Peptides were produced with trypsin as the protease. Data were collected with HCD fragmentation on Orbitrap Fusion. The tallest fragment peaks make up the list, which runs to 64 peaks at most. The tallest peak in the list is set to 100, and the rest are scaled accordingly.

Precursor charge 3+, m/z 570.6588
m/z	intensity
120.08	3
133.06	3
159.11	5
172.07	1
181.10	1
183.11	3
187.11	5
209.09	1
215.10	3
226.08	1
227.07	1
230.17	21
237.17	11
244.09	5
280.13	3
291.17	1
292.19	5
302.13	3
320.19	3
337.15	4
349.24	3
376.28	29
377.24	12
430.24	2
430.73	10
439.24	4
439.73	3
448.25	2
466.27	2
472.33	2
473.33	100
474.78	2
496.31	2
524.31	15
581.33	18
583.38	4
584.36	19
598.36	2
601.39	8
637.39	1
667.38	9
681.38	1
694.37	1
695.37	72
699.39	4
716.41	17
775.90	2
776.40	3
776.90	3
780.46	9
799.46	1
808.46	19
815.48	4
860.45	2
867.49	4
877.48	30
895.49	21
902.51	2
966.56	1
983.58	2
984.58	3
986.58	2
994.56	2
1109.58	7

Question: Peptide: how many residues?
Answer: A total of 11 residues.

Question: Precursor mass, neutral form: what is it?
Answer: It comes to 1708.955 Da, via (m/z − 1.00728) × 3.

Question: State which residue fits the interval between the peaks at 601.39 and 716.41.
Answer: Observed difference: 115.02. Matching residue: aspartate (D). Residue mass: 115.03.

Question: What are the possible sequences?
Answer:
- (tmt)-FFGNLSVDQPK(tmt), 99%

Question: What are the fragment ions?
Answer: 473.33 y2, 695.37 b4, 877.48 b6-H2O, 376.28 y1, 895.49 b6, 230.17 whole tag, 584.36 y3-NH3, 808.46 b5, 581.33 b3, 716.41 y4, 524.31 b2, 377.24 b1, 237.17 y2 2+, 667.38 a4, 780.46 a5, 601.39 y3, 1109.58 b8, 159.11 int. SV-CO, 244.09 int. DQ, 187.11 int. SV, 583.38 y3-H2O, 815.48 y5, 867.49 a6, 699.39 y4-NH3, 215.10 int. VD, 349.24 a1, 120.08 imm. F, 302.13 int. SVD, 496.31 a2, 902.51 y6, 994.56 b7, 172.07 int. GN, 966.56 a7